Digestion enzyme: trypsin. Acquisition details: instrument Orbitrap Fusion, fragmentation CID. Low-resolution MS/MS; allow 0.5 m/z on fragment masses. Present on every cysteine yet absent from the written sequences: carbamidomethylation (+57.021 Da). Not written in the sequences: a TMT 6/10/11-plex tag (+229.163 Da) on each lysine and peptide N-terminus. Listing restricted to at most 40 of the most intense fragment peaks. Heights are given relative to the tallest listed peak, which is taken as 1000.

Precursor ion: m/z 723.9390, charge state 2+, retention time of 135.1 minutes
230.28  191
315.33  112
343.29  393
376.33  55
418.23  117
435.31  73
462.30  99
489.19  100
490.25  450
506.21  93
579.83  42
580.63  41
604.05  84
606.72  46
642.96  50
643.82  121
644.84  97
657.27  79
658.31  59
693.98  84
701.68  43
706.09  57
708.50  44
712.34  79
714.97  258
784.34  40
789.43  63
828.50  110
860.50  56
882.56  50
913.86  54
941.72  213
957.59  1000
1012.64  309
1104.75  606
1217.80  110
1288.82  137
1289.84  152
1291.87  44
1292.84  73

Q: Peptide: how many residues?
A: It has 11 residues.

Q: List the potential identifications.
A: LFPAGLIAPYR, probability 0.99

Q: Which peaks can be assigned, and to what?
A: 435.31 = y3 +PYR, 506.21 = y4 +A, 789.43 = y7 +GLI, 860.50 = y8 +A, 957.59 = y9 +P, 1104.75 = y10 +F, 343.29 = b1 +L, 490.25 = b2 +F, 828.50 = b6, 941.72 = b7 +I, 1012.64 = b8 +A, 418.23 = y3-NH3, 489.19 = y4-NH3, 315.33 = a1, 462.30 = a2, 714.97 = p-H2O++

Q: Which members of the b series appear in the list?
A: b1, b2, b6, b7 and b8.

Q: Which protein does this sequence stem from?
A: Membrane protein YdfJ (PAPYR_6054, A0ABQ8UNB8), residues 498 to 508.

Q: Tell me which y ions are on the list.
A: y3, y4, y7, y8, y9 and y10.

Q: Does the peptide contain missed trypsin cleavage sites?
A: The peptide contains none.